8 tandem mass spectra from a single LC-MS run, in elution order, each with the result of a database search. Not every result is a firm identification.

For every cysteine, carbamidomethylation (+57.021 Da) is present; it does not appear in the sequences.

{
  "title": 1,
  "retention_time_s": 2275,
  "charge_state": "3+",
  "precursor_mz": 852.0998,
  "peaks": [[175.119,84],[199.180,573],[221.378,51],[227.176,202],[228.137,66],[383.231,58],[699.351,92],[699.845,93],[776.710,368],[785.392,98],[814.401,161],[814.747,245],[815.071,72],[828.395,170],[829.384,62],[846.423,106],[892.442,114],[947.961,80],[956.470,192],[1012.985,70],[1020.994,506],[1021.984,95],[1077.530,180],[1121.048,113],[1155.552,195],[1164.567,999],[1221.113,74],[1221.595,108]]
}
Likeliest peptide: IISSIEQKEESRGNEEHVNSIR [fairly high, 90%]
Share of listed intensity explained: 79%
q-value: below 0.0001
Order not fixed by the main ion series: S11-I21
Peak annotations: 175.119 (y1), 199.180 (a2), 227.176 (b2), 383.231 (b4-18), 699.351 (y12^2), 776.710 (y20^3), 828.395 (y14^2), 846.423 (prec-17^3), 892.442 (y15^2), 947.961 (y16-17^2), 956.470 (y16^2), 1020.994 (y17^2), 1077.530 (y18^2), 1121.048 (y19^2), 1155.552 (y20-18^2), 1164.567 (y20^2), 1221.113 (y21^2)

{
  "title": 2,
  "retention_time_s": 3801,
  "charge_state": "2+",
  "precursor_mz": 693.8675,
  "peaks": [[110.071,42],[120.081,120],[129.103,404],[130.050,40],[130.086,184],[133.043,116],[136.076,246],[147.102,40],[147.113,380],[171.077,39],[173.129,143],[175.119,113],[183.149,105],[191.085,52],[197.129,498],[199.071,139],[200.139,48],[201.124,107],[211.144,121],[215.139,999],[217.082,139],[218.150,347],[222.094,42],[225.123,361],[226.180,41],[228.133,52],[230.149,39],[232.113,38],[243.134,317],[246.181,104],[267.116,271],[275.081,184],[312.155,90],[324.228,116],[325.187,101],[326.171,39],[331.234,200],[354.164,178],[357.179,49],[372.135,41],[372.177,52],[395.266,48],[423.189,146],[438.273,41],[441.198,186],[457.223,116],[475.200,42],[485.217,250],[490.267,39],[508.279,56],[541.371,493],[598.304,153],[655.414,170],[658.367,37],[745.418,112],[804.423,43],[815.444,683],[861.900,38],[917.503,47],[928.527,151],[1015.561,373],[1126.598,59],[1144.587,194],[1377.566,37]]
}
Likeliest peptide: ELESLCNPIIAK [low, 50%]; or ELESICNPIIAK [low, 50%]
These differ only by I and L, which have the same mass.
Peak annotations, taking the likeliest candidate: 129.103 (y1-18), 130.086 (y1-17), 133.043 (immonium C(cam)), 147.113 (y1), 183.149 (internal PI-28), 199.071 (internal ES-18), 200.139 (y2-18), 201.124 (y2-17), 211.144 (internal PI), 215.139 (a2), 217.082 (internal ES), 218.150 (y2), 225.123 (b2-18), 243.134 (b2), 275.081 (internal CN), 324.228 (internal PII), 325.187 (internal NPI), 331.234 (y3), 354.164 (b3-18), 372.135 (internal CNP), 372.177 (b3), 395.266 (internal PIIA), 438.273 (internal NPII), 441.198 (b4-18), 475.200 (internal SLCN), 485.217 (internal LCNP), 508.279 (y9^2), 541.371 (y5), 655.414 (y6), 815.444 (y7), 928.527 (y8), 1015.561 (y9), 1126.598 (y10-18)

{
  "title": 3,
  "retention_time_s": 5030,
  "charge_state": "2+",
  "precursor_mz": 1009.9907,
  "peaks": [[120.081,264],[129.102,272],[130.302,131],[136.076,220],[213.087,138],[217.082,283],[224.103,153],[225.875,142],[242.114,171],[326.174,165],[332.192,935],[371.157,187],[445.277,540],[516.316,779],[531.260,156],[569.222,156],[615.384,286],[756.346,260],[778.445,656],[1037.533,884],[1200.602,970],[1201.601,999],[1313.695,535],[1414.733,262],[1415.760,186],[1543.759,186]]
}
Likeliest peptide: ATSESETLYCVYVAIGQK [high, 99%]
Share of listed intensity explained: 82%
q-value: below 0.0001
Order not fixed by the main ion series: A1-S5, C10-V11, G16-K18
Peak annotations: 129.102 (y1-18), 136.076 (immonium Y), 217.082 (internal SE), 242.114 (b3-18), 332.192 (y3), 371.157 (b4-18), 445.277 (y4), 516.316 (y5), 615.384 (y6), 778.445 (y7), 1037.533 (y9), 1200.602 (y10), 1201.601 (y10+i), 1313.695 (y11), 1414.733 (y12), 1543.759 (y13)

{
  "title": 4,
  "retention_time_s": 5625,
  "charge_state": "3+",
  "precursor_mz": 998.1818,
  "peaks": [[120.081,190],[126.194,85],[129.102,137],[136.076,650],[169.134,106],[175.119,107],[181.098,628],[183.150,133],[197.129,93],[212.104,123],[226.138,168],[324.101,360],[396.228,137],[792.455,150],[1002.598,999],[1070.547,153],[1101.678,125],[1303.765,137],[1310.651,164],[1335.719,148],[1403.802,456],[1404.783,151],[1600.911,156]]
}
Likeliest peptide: YCPNALVNM(+15.99)ISNPVNSTVPIAAEVFKK [low, 60%]; or anything else [low, 40%]
Peak annotations: 120.081 (immonium F), 129.102 (y1-18), 136.076 (immonium Y), 169.134 (internal PV-28), 197.129 (internal PV), 212.104 (internal PN), 324.101 (b2), 792.455 (y7), 1002.598 (y9), 1101.678 (y10), 1403.802 (y13)

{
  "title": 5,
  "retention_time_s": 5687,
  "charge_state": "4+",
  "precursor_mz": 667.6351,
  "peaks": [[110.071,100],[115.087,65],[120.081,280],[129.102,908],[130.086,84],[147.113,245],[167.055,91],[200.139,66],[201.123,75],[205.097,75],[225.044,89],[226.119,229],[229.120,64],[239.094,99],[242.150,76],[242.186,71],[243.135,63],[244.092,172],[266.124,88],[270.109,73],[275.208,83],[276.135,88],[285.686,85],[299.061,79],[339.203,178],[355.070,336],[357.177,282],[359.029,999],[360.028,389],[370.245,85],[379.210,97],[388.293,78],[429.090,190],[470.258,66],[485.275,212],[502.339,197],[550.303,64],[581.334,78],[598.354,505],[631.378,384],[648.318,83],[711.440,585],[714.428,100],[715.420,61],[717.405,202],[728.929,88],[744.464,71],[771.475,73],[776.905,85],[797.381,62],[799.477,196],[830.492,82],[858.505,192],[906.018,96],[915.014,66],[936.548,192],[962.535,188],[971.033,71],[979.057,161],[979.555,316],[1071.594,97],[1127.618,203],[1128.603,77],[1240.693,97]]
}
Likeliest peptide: KLQDILPQIIHQLGPDNLENLKK [high, 99%]
Share of listed intensity explained: 57%
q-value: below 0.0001
Order not fixed by the main ion series: K1-L2, P7-Q8, I9-Q12, P15-D16
Peak annotations: 110.071 (immonium H), 129.102 (y1-18), 130.086 (y1-17), 147.113 (y1), 242.186 (b2), 270.109 (internal GPD), 275.208 (y2), 339.203 (internal LPQ), 357.177 (internal LQD), 370.245 (b3), 379.210 (internal IHQ), 388.293 (y3), 470.258 (internal LQDI), 485.275 (b4), 502.339 (y4), 581.334 (b5-17), 598.354 (b5), 631.378 (y5), 711.440 (b6), 714.428 (b12^2), 717.405 (internal PQIIHQ), 744.464 (y6), 799.477 (b14^2), 858.505 (y7), 936.548 (b8), 962.535 (b17^2), 979.057 (y17^2), 979.555 (y17^2+i), 1127.618 (y10), 1240.693 (y11)

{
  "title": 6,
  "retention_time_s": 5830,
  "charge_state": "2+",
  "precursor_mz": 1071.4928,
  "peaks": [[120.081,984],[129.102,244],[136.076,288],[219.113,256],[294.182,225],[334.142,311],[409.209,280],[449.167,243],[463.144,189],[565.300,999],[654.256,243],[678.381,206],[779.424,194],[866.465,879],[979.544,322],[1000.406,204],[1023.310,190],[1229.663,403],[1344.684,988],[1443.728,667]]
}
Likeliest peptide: FADDSYVDSYISTIGVDFK [fairly high, 90%]
Share of listed intensity explained: 93%
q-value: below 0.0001
Order not fixed by the main ion series: F1-A2, S5-Y6, G15-V16, F18-K19
Peak annotations: 120.081 (immonium F), 129.102 (y1-18), 136.076 (immonium Y), 219.113 (b2), 294.182 (y2), 334.142 (b3), 409.209 (y3), 449.167 (b4), 565.300 (y5), 678.381 (y6), 779.424 (y7), 866.465 (y8), 979.544 (y9), 1000.406 (b9), 1229.663 (y11), 1344.684 (y12), 1443.728 (y13)

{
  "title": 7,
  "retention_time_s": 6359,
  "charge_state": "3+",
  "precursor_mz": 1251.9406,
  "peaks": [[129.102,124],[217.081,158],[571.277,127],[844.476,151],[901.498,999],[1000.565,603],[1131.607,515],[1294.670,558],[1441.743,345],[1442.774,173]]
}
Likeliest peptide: ESINSFQGVLDGKYDDLSEQSFYMVGGIDEVIAK [low, 60%]; or anything else [low, 40%]
Peak annotations: 129.102 (y1-18), 217.081 (b2), 844.476 (y8), 901.498 (y9), 1000.565 (y10), 1131.607 (y11), 1294.670 (y12), 1441.743 (y13)

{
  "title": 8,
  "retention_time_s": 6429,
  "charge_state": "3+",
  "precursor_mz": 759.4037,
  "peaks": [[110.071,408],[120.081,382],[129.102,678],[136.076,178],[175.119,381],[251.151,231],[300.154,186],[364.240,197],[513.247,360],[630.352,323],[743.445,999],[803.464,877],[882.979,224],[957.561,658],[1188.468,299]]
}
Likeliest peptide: DFLHITDFDKSTLLNILDR [fairly high, 90%]
Share of listed intensity explained: 59%
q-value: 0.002
Order not fixed by the main ion series: D1-H4, I5-S11, T12-L13, N15-D18
Peak annotations: 110.071 (immonium H), 120.081 (immonium F), 175.119 (y1), 251.151 (internal LH), 513.247 (b4), 630.352 (y5), 743.445 (y6), 957.561 (y8)

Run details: Material from Solanum lycopersicum was analysed. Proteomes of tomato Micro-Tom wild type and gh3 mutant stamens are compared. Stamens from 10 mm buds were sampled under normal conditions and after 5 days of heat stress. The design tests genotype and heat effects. Recorded for this sample: strain: Micro-Tom; material: stamens from 10 mm floral buds. For digestion, trypsin was used. The instrument used was Q Exactive.